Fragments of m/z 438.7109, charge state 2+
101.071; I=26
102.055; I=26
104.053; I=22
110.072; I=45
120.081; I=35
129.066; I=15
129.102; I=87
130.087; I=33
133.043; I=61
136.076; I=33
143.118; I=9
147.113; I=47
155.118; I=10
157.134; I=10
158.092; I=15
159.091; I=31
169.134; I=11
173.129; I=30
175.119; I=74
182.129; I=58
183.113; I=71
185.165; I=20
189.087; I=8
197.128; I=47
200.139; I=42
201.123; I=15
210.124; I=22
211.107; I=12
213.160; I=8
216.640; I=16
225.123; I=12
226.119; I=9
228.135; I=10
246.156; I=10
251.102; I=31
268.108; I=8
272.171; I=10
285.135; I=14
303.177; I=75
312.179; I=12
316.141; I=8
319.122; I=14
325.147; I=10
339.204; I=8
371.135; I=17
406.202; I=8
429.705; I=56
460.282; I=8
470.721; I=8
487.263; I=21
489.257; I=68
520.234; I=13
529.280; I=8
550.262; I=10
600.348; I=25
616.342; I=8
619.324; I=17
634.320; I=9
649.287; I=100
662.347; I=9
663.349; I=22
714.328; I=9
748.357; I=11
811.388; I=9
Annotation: 175.119: y1 | 246.156: y2 | 303.177: y3 | 489.257: y4 | 649.287: y5 | 325.147: y5²⁺ | 748.357: y6 | 228.135: b2 | 158.092: y1-NH3 | 210.124: b2-H2O | 211.107: b2-NH3 | 371.135: b3-NH3 | 101.071: a1 | 200.139: a2 | 429.705: precursor-H2O²⁺ | 133.043: immonium C(cam) | 159.091: immonium W
Proposed peptide: QVC[Carbamidomethyl]WGAR (prob. 0.99)
Theoretical neutral mass: 875.4072 Da | Precursor error: +0.0 ppm | Explained intensity: 40% | Backbone bonds with an ion: 6 of 6 | Protein: Cytochrome c oxidase assembly factor 6 homolog (COA6, Q5JTJ3) | Location: 56-62 | Organism: Homo sapiens | Residues the ladder does not order: none

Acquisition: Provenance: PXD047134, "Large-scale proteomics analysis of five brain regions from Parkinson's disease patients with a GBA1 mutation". This sample is of Homo sapiens origin. Non-targeted proteomics of post-mortem brain tissue from Parkinson's disease patients with a GBA1 mutation, idiopathic Parkinson's disease patients and matched controls. The study asks how protein levels and pathways differ between these groups across five brain regions. Conditions of this sample: material: brain tissue; clinical group: idiopathic Parkinson's disease. Protein digestion was performed with trypsin. Instrument: Q Exactive HF (fragmentation by HCD).